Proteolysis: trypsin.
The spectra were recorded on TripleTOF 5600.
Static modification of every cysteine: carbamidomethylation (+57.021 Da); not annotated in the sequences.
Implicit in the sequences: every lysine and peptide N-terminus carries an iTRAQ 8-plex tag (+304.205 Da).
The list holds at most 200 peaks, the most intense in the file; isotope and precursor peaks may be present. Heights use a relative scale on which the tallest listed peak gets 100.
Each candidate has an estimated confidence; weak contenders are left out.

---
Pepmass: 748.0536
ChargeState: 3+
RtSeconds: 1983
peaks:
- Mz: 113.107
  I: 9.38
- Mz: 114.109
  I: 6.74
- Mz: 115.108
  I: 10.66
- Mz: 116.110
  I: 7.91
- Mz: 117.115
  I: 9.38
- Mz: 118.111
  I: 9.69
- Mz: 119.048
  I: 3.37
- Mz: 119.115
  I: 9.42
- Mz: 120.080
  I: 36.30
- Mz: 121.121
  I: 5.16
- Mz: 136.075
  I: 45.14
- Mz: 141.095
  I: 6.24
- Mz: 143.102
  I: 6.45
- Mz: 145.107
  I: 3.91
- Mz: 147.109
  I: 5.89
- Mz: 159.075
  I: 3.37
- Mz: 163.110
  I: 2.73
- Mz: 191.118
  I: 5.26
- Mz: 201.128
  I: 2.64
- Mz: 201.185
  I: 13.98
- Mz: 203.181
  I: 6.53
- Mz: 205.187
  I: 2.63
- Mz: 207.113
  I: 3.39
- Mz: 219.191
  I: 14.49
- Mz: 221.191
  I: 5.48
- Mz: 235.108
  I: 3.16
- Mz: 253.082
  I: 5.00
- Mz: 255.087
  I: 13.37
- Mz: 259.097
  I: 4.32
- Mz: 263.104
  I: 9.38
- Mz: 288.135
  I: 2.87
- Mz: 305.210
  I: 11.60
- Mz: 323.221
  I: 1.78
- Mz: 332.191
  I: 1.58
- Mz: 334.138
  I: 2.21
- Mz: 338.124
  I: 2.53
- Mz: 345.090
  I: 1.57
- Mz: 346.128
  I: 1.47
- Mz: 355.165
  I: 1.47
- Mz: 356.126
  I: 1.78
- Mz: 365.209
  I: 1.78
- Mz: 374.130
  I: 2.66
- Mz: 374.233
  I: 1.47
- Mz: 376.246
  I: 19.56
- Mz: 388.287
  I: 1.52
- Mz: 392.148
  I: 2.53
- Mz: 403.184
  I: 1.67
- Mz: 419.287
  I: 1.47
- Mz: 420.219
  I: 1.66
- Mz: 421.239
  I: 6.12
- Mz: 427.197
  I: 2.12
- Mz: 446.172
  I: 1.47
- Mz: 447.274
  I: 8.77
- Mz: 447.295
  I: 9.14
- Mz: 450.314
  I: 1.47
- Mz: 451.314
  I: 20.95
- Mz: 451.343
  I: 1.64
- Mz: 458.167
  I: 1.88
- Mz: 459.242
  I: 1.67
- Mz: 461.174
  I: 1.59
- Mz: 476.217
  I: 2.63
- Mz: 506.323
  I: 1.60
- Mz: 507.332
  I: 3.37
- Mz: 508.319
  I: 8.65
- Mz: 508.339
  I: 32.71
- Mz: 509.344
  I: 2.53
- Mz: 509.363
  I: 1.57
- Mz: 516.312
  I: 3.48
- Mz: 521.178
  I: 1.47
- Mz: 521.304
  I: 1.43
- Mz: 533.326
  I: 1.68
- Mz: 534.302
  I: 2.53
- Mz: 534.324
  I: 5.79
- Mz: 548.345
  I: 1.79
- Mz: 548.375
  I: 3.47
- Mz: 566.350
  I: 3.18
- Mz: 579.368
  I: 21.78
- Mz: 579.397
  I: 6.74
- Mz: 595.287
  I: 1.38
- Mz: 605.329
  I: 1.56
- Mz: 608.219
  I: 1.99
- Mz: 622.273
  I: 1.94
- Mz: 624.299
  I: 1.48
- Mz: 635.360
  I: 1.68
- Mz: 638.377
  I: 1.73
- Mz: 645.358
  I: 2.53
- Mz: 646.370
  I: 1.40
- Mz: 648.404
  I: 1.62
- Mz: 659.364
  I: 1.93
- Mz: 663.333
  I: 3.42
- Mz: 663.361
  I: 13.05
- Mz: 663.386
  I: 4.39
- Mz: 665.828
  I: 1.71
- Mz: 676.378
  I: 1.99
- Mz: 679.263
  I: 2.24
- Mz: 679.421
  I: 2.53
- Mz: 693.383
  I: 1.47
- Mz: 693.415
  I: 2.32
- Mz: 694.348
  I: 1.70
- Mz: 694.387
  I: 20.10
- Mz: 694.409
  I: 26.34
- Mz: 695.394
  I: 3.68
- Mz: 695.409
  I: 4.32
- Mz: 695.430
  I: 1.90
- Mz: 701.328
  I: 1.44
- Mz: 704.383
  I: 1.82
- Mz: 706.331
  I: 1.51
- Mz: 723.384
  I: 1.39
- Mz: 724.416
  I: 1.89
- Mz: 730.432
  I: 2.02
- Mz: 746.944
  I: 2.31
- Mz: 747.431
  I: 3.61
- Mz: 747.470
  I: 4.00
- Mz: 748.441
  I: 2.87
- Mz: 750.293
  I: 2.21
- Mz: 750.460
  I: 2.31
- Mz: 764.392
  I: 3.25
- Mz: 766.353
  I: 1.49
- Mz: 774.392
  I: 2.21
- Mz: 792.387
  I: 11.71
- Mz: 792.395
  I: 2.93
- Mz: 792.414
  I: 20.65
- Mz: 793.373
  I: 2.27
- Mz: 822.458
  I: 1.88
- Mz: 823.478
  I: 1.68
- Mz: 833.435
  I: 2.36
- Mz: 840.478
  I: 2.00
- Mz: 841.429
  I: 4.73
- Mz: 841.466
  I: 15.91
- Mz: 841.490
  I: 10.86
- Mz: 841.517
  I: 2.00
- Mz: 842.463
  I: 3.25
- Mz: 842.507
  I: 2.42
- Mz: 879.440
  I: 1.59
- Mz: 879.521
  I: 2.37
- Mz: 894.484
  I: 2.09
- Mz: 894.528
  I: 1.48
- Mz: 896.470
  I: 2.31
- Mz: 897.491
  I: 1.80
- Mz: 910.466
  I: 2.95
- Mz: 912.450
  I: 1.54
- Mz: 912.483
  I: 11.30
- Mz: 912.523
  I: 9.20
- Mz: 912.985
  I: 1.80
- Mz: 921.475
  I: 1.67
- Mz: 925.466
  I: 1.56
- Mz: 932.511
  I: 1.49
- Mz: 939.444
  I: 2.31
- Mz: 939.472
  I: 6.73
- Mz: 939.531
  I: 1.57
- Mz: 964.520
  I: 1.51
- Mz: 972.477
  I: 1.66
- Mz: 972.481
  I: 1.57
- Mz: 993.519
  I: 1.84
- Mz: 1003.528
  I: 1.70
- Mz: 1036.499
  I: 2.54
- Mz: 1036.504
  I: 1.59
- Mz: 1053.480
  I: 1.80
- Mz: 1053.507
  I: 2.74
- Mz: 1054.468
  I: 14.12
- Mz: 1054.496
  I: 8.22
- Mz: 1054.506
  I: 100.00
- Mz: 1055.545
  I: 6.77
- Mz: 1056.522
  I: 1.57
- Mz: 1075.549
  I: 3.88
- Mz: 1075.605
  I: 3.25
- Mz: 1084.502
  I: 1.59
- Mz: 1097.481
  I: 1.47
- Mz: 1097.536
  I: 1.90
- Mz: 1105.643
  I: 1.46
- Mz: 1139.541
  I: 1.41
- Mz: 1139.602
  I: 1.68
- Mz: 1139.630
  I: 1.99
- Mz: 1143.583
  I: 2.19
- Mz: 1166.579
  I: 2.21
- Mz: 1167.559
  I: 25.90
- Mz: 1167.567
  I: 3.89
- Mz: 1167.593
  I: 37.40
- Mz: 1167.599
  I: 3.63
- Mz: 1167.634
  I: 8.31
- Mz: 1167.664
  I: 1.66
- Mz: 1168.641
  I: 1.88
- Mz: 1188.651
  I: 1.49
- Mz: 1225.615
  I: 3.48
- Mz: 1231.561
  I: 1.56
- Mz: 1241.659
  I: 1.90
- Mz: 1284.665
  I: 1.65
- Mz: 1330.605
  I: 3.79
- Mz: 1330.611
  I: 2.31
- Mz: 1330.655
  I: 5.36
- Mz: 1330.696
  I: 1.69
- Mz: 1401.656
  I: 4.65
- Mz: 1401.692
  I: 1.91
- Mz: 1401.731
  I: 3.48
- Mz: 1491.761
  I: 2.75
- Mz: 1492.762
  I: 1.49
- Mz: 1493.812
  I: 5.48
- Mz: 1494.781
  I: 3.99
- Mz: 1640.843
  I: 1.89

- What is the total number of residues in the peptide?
  It has 15 residues.

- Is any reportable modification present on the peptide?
  Yes, modified as follows: deamidation on N12.

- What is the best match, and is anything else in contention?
  AASEEFDLYAFN[+0.9840]AGK, very strong, 99%

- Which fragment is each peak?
  451.314  y1
508.339  y2
579.368  y3
694.409  y4
841.466  y5
421.239  y5++
912.523  y6
1188.651  y8
376.246  b1
447.295  b2
534.324  b3
663.361  b4
792.395  b5
939.472  b6
1054.496  b7
1167.593  b8
1330.655  b9
1401.656  b10
516.312  b3-H2O
645.358  b4-H2O
774.392  b5-H2O
921.475  b6-H2O
1036.499  b7-H2O
419.287  a2
506.323  a3
334.138  internal-AFN[+0.9840]
136.075  immonium Y
305.210  whole tag
113.107  reporter ion
114.109  reporter ion
115.108  reporter ion
116.110  reporter ion
117.115  reporter ion
118.111  reporter ion
119.115  reporter ion
121.121  reporter ion
509.344  y2 iso1
695.409  y4 iso1
842.463  y5 iso1

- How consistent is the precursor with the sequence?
  The m/z calculates to 748.0544, so the error is -1.1 ppm.

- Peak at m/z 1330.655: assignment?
  m/z 1330.655 is due to b9, that is, the first 9 residues (AASEEFDLY), charge 1+.